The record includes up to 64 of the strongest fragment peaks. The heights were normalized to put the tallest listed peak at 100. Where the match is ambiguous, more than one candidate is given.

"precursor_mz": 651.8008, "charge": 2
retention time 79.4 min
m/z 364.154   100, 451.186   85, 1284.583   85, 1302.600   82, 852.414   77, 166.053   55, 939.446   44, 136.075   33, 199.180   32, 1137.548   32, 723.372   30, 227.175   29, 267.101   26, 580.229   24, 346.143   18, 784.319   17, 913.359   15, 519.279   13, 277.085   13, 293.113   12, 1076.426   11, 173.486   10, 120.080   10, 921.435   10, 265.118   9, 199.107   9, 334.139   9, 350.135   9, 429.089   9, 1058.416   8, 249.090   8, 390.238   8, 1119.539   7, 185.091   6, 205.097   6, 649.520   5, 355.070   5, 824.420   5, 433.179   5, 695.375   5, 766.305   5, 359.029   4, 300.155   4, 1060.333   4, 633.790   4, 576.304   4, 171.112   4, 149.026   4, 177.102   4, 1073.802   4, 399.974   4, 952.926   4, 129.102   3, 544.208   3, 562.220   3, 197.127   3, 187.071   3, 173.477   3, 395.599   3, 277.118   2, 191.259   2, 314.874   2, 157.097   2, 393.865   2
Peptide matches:
1. LLYEGFESPTM(+15.99) - confident
Formula: C59H87N11O20S; Calculated mass: 1301.5850 Da; Precursor mass error: +1.6 ppm; Explained intensity: 83%; Backbone bonds with an ion: 9 of 10; Protein: Bromodomain-containing protein 2 (BRD2, P25440); Location: 38-48; Stretches of unproven order: none
Fragment annotation:
  364.154 y3
  451.186 y4
  1302.600 precursor
  852.414 b7
  166.053 y1
  939.446 b8
  136.075 imm(Y)
  199.180 a2
  1137.548 b10
  723.372 b6
  227.175 b2
  267.101 y2
  580.229 y5
  346.143 y3-H2O
  784.319 y7
  913.359 y8
  519.279 b4
  293.113 YE internal
  1076.426 y9
  120.080 imm(F)
  921.435 b8-H2O
  265.118 YE-CO internal
  199.107 PT internal
  334.139 EGF internal
  350.135 YEG internal
  1058.416 y9-H2O
  249.090 y2-H2O
  390.238 b3
  1119.539 b10-H2O
  185.091 SP internal
  205.097 GF internal
  824.420 a7
  433.179 y4-H2O
  695.375 a6
  766.305 y7-H2O
  300.155 y3-CH4SO
  576.304 b5
  171.112 PT-CO internal
  177.102 GF-CO internal
  562.220 y5-H2O
  187.071 EG internal
  277.118 FE internal
  157.097 SP-CO internal

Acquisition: The sample material stems from Homo sapiens. The samples were not digested with a protease. Instrument | Orbitrap Fusion.